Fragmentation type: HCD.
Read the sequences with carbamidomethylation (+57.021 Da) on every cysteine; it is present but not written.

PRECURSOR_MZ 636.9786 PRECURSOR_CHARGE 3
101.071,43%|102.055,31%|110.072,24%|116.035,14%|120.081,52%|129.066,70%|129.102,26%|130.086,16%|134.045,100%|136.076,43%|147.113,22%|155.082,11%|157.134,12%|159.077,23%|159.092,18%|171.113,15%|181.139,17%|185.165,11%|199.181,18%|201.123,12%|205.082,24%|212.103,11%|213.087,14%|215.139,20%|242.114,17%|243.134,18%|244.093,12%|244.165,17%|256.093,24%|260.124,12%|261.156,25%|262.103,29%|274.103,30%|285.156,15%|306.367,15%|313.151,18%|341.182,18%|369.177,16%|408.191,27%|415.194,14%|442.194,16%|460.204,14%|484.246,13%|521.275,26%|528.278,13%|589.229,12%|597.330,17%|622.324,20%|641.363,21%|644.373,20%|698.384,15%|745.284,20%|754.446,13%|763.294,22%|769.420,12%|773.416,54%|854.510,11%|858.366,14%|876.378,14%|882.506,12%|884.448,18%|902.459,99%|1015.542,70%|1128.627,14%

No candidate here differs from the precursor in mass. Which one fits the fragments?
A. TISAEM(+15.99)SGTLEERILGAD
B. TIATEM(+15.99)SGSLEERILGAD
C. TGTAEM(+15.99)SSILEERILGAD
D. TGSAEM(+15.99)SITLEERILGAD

TGTAEM(+15.99)SSILEERILGAD, listed as C. Tally of matched b and y ions: 8 for A, 8 for B, 11 for C and 8 for D.

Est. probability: 99%
Interpreted peaks: y1 (134.045), y8 (902.459), y9 (1015.542), y7 (773.416), imm(E) (102.055), y3 (262.103), y2 (205.082), b2 (159.077), b8-H2O (763.294), y6 (644.373), y8-H2O (884.448), b4-H2O (313.151), b3-H2O (242.114), b5-H2O (442.194), b9-H2O (876.378), EER internal (415.194), b5 (460.204), y1-H2O (116.035), y10 (1128.627), LEER internal (528.278), b3 (260.124), b6-H2O (589.229), y3-H2O (244.093)